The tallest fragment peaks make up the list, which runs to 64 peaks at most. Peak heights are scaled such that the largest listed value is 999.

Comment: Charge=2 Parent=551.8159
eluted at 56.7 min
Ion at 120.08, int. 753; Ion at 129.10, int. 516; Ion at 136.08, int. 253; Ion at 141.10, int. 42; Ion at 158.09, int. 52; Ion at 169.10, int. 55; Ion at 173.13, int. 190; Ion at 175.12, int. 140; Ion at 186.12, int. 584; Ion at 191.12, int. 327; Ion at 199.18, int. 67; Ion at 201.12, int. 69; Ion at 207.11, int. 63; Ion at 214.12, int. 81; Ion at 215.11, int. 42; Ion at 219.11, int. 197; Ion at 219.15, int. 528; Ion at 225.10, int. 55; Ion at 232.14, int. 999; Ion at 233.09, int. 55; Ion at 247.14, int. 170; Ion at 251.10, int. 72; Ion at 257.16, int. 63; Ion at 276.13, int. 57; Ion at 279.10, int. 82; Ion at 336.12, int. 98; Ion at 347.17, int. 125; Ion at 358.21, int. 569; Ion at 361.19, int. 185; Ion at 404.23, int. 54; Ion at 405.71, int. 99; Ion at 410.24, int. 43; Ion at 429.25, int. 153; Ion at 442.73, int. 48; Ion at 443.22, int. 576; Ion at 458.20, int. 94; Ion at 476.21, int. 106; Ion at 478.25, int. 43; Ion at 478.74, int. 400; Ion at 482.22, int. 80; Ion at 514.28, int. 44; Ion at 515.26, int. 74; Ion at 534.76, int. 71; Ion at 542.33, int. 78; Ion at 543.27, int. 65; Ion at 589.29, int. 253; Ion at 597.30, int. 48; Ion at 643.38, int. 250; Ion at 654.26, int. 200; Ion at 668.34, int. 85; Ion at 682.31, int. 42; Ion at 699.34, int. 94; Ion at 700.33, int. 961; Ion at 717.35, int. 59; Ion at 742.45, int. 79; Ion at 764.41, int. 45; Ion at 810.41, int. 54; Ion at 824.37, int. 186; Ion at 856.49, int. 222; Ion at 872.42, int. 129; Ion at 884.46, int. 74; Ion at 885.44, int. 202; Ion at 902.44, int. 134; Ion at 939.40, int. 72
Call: FVNVTLAPGGK
Probability correct: 99%
Other possibilities: none in contention
Modifications: none
Molecular formula: C51H83N13O14
Calculated mass: 1101.6182 Da
Source protein: 40S ribosomal protein S30 (A0A0F7SP60)
Position in protein: 44-54
Taxon: Phaffia rhodozyma
Neutral mass: 1101.617 Da
Interpreted peaks: 358.21 = y4 | 429.25 = y5 | 542.33 = y6 | 643.38 = y7 | 742.45 = y8 | 856.49 = y9 | 247.14 = b2 | 361.19 = b3 | 129.10 = y1-H2O | 186.12 = y2-H2O | 443.22 = b4-NH3 | 219.15 = a2 | 120.08 = imm F

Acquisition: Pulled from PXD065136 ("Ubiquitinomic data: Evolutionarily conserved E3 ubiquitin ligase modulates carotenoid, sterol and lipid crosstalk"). The sample was obtained from Phaffia rhodozyma. Experimental condition: strain: CBS 6938; material: cells; time: 12 h culture; extract: K-ε-GG ubiquitin remnant peptide enrichment. The proteins underwent trypsin digestion. Fragment spectra were generated by HCD and measured on Q Exactive HF-X.